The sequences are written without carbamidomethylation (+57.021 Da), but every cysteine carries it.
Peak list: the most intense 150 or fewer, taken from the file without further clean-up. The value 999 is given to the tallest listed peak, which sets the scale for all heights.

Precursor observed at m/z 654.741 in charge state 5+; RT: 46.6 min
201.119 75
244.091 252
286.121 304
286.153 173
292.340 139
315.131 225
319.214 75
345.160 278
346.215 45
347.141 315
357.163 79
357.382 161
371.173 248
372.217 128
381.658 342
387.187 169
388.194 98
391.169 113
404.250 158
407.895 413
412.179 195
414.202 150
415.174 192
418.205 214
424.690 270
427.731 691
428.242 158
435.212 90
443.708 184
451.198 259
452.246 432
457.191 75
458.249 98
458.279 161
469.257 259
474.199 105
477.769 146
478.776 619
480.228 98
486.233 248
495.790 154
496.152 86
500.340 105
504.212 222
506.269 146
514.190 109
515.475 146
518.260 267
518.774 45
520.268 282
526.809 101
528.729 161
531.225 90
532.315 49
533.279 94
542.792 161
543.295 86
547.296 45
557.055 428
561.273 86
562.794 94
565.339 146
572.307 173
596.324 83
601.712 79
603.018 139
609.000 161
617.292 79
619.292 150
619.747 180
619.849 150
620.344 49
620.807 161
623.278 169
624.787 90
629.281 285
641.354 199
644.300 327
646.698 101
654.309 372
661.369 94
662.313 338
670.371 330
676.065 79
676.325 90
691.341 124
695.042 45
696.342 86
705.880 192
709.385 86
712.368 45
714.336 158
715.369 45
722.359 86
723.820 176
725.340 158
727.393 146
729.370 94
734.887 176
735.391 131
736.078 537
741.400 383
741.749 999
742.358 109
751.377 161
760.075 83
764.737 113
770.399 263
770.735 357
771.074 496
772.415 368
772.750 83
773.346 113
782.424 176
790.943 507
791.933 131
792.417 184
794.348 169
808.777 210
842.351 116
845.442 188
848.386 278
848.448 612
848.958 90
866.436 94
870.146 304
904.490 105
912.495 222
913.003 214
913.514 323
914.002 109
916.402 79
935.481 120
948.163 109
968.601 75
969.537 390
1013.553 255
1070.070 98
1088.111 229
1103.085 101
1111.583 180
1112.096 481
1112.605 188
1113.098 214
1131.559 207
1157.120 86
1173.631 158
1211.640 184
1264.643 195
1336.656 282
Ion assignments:
547.296: y4
427.731: y7 2+
526.809: y9 2+
619.849: y10 2+
670.371: y11 2+
705.880: y12 2+
790.943: y14 2+
848.448: y15 2+
912.495: y16 2+
1111.583: y20 2+
741.400: y20 3+
770.399: y21 3+
1211.640: y22 2+
414.202: b5
561.273: b6
662.313: b7
848.386: b9
661.369: y11-H2O 2+
782.424: y14-NH3 2+
1103.085: y20-NH3 2+
644.300: b7-H2O
244.091: AN(deam)G internal
286.121: PGM internal
315.131: AN(deam)GA internal
387.187: GEIS internal
770.735: y21 3+ iso1
771.074: y21 3+ iso2
913.003: y16 2+ iso1
Top candidate: VAN(deam)GAFTGEISPGMIKDLGATWVVLGHSERR, moderate, 80%
Precursor neutral mass: 3268.669 Da

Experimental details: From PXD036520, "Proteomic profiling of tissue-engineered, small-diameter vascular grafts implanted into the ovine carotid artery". The biological source of the sample is Ovis aries. Peptides were produced with trypsin as the protease. Acquisition was done on timsTOF Pro.